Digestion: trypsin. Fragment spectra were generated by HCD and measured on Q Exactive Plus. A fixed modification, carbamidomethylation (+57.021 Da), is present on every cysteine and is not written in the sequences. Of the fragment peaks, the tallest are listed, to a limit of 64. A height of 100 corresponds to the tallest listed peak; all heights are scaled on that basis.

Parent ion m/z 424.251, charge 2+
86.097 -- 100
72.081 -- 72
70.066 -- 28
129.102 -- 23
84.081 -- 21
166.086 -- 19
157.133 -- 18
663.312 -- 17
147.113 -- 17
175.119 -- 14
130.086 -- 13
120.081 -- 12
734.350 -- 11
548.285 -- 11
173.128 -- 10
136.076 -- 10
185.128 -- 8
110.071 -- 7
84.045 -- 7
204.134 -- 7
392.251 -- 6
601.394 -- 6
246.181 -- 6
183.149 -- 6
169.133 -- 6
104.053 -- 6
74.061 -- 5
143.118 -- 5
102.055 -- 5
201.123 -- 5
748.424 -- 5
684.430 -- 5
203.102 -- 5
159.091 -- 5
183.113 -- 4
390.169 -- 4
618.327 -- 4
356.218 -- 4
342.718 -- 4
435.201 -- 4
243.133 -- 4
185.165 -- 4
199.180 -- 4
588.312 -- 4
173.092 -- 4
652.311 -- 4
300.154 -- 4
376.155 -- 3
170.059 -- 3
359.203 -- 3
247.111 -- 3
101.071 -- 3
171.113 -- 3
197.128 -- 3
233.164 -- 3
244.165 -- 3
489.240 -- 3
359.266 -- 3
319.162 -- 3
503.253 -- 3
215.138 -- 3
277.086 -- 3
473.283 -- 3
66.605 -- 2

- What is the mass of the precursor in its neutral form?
  846.487 Da, found by subtracting 1.00728 from the m/z and multiplying the difference by 2.

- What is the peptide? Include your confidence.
  VM(ox)ELLVK
Certainty: very high

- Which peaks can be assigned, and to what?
  immonium V at 72.081; immonium E-H2O at 84.045; immonium K-NH3 at 84.081; immonium L/I at 86.097; immonium E at 102.055; immonium M at 104.053; y1-H2O at 129.102; y1-NH3 at 130.086; y1 at 147.113; b2-CH4SO at 183.113; y2 at 246.181; b2 at 247.111; ELL internal at 356.218; y3 at 359.266; b3 at 376.155; M(ox)EL internal at 390.169; prec-CH4SO²⁺ at 392.251; b4 at 489.240; M(ox)ELL internal at 503.253; y5 at 601.394; y6-CH4SO at 684.430; y6 at 748.424

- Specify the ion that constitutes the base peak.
  What appears at m/z 86.097 is immonium L/I, namely the immonium ion of leucine or isoleucine.

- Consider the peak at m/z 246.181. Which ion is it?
  m/z 246.181 is due to y2, that is, the last 2 residues (VK), charge 1+.